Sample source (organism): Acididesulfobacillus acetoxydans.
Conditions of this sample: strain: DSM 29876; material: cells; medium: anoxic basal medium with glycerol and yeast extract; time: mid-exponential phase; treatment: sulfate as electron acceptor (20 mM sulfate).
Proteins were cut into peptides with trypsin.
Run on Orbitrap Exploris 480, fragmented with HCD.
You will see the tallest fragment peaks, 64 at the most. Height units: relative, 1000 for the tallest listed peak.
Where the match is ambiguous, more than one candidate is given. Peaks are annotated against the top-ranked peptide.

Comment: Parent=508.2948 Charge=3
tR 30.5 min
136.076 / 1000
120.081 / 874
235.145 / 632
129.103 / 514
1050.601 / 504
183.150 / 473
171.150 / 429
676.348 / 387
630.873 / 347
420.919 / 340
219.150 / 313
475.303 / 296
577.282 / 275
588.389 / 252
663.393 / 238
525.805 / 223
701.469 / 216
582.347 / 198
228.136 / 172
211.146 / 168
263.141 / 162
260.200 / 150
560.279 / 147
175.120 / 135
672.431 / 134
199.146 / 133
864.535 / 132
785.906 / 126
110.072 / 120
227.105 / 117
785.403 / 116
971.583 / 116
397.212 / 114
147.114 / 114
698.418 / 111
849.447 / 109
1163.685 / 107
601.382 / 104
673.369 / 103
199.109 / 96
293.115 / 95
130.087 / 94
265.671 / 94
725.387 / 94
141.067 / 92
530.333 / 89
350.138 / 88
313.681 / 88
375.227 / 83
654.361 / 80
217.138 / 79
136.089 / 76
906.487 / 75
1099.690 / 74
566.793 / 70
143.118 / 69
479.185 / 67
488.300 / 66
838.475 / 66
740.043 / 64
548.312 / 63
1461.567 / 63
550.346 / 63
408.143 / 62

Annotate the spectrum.
175.120: y(1) | 475.303: y(4) | 588.389: y(5) | 701.469: y(6) | 864.535: y(7) | 1050.601: y(9) | 525.805: y(9)++ | 1163.685: y(10) | 582.347: y(10)++ | 630.873: y(11)++ | 420.919: y(11)+++ | 263.141: b(2) | 235.145: a(2) | 350.138: internal GEY | 397.212: internal PLGE | 560.279: internal PLGEY | 136.076: Imm-Y

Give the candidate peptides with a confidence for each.
1) YVPLGEYLLTAKR (99%)